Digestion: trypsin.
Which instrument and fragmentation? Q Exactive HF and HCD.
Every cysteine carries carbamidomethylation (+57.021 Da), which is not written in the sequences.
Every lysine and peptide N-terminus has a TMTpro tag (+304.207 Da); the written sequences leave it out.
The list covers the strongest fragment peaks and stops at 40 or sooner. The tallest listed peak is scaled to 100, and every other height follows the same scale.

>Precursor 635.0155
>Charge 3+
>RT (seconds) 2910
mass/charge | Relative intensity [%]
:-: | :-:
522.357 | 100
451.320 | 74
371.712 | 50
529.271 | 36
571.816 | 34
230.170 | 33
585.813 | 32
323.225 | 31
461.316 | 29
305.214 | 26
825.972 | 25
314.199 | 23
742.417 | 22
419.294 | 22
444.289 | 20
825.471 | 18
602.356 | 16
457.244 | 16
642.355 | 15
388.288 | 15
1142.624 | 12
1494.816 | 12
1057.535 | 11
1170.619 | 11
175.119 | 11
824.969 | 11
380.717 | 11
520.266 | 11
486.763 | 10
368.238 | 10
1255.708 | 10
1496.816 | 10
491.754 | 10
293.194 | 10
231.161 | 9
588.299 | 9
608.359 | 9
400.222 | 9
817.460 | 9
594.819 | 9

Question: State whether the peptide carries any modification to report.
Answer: The answer is yes: phosphorylation on S3.

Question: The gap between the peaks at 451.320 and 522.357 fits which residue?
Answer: Spacing 71.037 -> alanine (A), residue mass 71.037.

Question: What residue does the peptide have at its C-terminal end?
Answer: The residue is lysine (K).

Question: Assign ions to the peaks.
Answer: 451.320 = y1+ +K | 522.357 = y2+ +A | 461.316 = b1+ +R | 231.161 = b1++ | 314.199 = b3-H3PO4++ | 742.417 = b4-H3PO4+ | 371.712 = b4-H3PO4++ | 400.222 = b5-H3PO4++ | 457.244 = b6-H3PO4++ | 1057.535 = b8-H3PO4+ | 529.271 = b8-H3PO4++ | 1170.619 = b9-H3PO4+ | 585.813 = b9-H3PO4++ | 642.355 = b10-H3PO4++ | 602.356 = parent-H3PO4+++ | 305.214 = tag ion

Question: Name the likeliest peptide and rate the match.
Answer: RPS[Phospho]DGNSGLIAK
Estimated confidence: 99%

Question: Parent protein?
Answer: AT-rich interactive domain-containing protein 4A (Arid4a, F8VPQ2), residues 1078 to 1089.